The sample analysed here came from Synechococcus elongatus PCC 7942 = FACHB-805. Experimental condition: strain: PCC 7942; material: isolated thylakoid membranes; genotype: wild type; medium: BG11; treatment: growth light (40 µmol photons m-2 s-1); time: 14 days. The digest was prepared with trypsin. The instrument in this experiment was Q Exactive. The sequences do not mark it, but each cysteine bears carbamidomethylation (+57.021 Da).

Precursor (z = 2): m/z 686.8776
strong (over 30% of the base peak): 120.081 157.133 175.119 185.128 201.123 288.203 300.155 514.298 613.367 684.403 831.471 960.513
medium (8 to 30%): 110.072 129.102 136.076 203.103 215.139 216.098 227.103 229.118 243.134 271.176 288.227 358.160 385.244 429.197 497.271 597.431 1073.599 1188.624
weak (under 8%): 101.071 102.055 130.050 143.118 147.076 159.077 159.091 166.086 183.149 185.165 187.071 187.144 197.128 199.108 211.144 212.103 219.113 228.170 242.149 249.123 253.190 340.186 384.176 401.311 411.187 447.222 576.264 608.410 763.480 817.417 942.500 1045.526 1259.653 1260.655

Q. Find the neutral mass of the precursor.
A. The m/z less the proton mass (1.00728), all multiplied by 2, is 1371.741 Da.

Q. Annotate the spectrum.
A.
* 175.119 = y(1) +R
* 288.203 = y(2) +L
* 514.298 = y(4) +PE
* 613.367 = y(5) +V
* 684.403 = y(6) +A
* 831.471 = y(7) +F
* 960.513 = y(8) +E
* 1073.599 = y(9) +L
* 1188.624 = y(10) +D
* 1259.653 = y(11) +A
* 185.128 = b(2) +LA
* 300.155 = b(3) +D
* 271.176 = y(2)-NH3
* 497.271 = y(4)-NH3
* 942.500 = y(8)-H2O
* 157.133 = a(2)
* 159.077 = AD-CO internal
* 187.071 = AD internal
* 197.128 = VP internal
* 199.108 = PE-CO internal
* 201.123 = DL-CO internal
* 215.139 = LE-CO internal
* 219.113 = FA internal
* 227.103 = PE internal
* 229.118 = DL internal
* 243.134 = LE internal
* 340.186 = PEL internal
* 358.160 = DLE internal
* 429.197 = ADLE internal
* 447.222 = EFAV internal
* 102.055 = immonium E
* 120.081 = immonium F
* 1260.655 = y(11) M+1

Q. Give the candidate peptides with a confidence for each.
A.
1. LADLEFAVPELR (99%)